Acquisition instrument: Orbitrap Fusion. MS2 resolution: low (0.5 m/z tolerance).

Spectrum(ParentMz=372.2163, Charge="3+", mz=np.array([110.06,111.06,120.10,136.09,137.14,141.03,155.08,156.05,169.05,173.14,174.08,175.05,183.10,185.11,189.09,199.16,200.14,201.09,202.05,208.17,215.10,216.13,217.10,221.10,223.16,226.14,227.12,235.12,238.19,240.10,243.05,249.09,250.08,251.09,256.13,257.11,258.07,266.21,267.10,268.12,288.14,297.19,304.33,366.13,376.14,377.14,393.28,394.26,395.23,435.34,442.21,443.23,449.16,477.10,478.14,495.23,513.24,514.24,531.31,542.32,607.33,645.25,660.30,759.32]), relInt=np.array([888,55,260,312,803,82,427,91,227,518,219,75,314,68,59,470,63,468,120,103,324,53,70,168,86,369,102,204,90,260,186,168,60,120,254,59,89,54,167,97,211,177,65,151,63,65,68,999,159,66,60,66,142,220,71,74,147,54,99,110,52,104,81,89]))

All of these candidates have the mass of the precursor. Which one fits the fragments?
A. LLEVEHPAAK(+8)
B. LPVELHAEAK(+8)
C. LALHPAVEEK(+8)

Final answer: A, LLEVEHPAAK(+8). Matches among the b and y ions: 9 for A, 2 for B and 5 for C.

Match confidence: confident
Matched peaks:
| m/z | ion |
|---|---|
| 394.26 | y(4) |
| 110.06 | imm H |
| 137.14 | y(1)-H2O |
| 199.16 | a(2) |
| 155.08 | y(1) |
| 226.14 | y(2) |
| 297.19 | y(3) |
| 221.10 | y(6)^3 |
| 395.23 | y(4) isotope |
| 208.17 | y(2)-H2O |
| 531.31 | y(5) |
| 759.32 | y(7) |
| 660.30 | y(6) |
| 377.14 | y(4)-NH3 |
| 376.14 | y(4)-H2O |
| 266.21 | y(5)^2 |